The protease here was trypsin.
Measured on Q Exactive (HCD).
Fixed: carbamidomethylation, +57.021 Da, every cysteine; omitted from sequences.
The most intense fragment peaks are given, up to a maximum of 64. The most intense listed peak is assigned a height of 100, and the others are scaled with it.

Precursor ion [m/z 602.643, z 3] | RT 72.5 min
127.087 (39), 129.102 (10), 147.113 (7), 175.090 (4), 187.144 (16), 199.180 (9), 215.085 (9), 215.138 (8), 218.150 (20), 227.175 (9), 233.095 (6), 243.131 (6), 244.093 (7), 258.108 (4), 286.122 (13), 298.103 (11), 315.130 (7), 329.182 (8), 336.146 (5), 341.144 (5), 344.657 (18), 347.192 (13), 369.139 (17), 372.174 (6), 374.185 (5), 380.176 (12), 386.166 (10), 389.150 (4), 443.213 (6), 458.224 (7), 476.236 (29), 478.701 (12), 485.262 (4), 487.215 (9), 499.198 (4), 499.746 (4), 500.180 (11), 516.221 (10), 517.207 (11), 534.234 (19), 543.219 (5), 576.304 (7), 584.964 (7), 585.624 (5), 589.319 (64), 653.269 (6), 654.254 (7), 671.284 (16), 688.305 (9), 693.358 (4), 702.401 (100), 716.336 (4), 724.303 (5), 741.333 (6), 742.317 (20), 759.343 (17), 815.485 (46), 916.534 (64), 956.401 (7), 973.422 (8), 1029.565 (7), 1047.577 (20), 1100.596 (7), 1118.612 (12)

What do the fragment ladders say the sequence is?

With m/z 602.643 and charge 3+, the precursor has a neutral mass of 1804.907 Da.

y series, C-terminal residue first, counted from water plus a proton (19.018):
y1 147.113: +128.095 = K
y2 218.150: +71.037 = A
y3 347.192: +129.042 = E
y4 476.236: +129.044 = E
y5 589.319: +113.083 = L/I
y6 702.401: +113.082 = L/I
y7 815.485: +113.084 = L/I
y8 916.534: +101.049 = T
y9 1047.577: +131.043 = M
y10 1118.612: +71.035 = A
Taking the last y ion from MH+ leaves 687.30 = residues left unassigned

Stepping through the b ions from the N-terminus, beginning from a proton (1.007):
b2 244.093: +243.086 = possibly D + Q, or E + N, or G + W
b3 315.130: +71.037 = A
b4 386.166: +71.036 = A
b5 517.207: +131.041 = M
b6 688.305: +171.098 = K(+43.01)
b7 759.343: +71.038 = A

The steps fix [gap 243.086]AAMK[+43.0058]AMTLLLEEAK, where a mass stands for residues that they leave open. Each L may be isoleucine.

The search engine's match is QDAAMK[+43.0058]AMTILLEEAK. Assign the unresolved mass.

QD accounts for the 243.086 gap (calc. 243.086).
The whole peptide comes to 1804.906 Da, against 1804.907 measured.

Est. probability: 90%
Peak identities:
702.401,y6
589.319,y5
916.534,y8
815.485,y7
476.236,y4
218.150,y2
1047.577,y9
742.317,b7-NH3
344.657,b6 2+
759.343,b7
369.139,b4-NH3
187.144,internal-TI-CO
671.284,b6-NH3
347.192,y3
380.176,b7 2+
1118.612,y10
517.207,b5
500.180,b5-NH3
298.103,b3-NH3
129.102,y1-H2O
386.166,b4
215.085,internal-MT-H2O
487.215,b9-H2O 2+
199.180,internal-IL-CO
688.305,b6
227.175,internal-IL
215.138,internal-TI
973.422,b9-H2O
329.182,y3-H2O
244.093,b2
1100.596,y10-H2O
147.113,y1
458.224,y4-H2O
315.130,b3
1029.565,y9-H2O
233.095,internal-MT
741.333,b7-H2O
443.213,internal-LEEA
372.174,internal-LEE
243.131,internal-LE
336.146,b6-NH3 2+
374.185,internal-AMK[+43.0058]
485.262,internal-LLEE
389.150,internal-DAAM
258.108,internal-DAA
499.198,b5-H2O